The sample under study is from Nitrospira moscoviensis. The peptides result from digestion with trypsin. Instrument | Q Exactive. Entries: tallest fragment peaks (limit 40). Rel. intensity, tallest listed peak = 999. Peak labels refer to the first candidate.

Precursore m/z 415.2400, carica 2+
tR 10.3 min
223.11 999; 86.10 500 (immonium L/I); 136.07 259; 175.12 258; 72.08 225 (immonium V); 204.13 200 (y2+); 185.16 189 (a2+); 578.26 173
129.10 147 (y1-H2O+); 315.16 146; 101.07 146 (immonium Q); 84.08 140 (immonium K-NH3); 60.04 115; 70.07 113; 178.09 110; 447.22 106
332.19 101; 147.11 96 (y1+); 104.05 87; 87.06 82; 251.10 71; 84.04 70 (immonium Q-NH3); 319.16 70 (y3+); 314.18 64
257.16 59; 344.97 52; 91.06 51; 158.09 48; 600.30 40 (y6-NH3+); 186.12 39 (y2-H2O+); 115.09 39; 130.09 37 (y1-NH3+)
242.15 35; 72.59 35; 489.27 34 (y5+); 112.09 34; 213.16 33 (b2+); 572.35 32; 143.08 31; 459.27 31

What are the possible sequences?
IVQAVDGK
Match confidence: 99%
Next best: none in contention

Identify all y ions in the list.
y1, y2, y3 and y5.

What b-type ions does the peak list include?
b2.